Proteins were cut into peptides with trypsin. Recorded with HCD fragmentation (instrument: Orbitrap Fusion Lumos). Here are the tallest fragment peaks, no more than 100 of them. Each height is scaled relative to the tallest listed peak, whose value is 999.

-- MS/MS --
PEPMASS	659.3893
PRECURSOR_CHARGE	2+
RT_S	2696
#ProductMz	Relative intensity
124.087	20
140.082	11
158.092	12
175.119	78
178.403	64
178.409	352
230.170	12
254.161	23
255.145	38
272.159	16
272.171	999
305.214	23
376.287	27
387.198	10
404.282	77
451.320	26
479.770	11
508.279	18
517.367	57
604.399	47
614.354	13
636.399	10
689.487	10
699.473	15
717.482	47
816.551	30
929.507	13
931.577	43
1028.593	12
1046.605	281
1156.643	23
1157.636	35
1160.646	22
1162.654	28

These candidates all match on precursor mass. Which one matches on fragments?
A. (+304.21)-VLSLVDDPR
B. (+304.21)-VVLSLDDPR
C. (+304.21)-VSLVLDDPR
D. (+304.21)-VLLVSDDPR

The answer is (+304.21)-VLSLVDDPR, option A.

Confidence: confident
Peak assignments: y1-NH3 158.09, y1 175.12, y2-H2O 254.16, y2-NH3 255.15, y2 272.17, tag ion 305.21, a1 376.29, y3 387.20, b1 404.28, b2 517.37, b3 604.40, a4 689.49, b4-H2O 699.47, b4 717.48, b5 816.55, b6 931.58, b7-H2O 1028.59, b7 1046.61